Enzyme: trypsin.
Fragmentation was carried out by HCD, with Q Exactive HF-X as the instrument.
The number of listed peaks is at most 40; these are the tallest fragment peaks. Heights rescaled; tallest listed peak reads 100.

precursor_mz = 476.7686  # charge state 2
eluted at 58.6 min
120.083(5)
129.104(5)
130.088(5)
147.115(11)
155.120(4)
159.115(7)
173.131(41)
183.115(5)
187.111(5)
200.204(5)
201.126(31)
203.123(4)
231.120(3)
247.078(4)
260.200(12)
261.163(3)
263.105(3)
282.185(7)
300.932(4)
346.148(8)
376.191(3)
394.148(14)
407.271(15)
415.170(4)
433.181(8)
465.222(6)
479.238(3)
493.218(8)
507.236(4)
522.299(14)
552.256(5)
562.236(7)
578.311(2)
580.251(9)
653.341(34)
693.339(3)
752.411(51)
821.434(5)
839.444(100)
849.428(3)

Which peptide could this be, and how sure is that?
ISVMDFIK
ID confidence: 99%

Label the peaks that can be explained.
y7 (839.444), y6 (752.411), a2 (173.131), y5 (653.341), b2 (201.126), y3 (407.271), y4 (522.299), internal-MDF (394.148), y2 (260.200), y1 (147.115), internal-SVMD (433.181), internal-VMD (346.148), internal-VMDF (493.218), internal-SV-CO (159.115), b3-H2O (282.185), imm. F (120.083), y1-H2O (129.104), b2-H2O (183.115), y1-NH3 (130.088), internal-SV (187.111), y7-H2O (821.434), internal-VM-CO (203.123), internal-MD (247.078), internal-MDFI (507.236), internal-DF (263.105), internal-DFI (376.191), internal-VM (231.120), b6 (693.339), internal-FI (261.163)

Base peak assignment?
m/z 839.444 is assigned as y7, that is, the last 7 residues (SVMDFIK), charge 1+.

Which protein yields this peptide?
Fe-S cluster assembly ATPase SufC (sufC, A0A2R8A2W2, Carnobacterium divergens), residues 115 to 122.

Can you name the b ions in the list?
b2 and b6.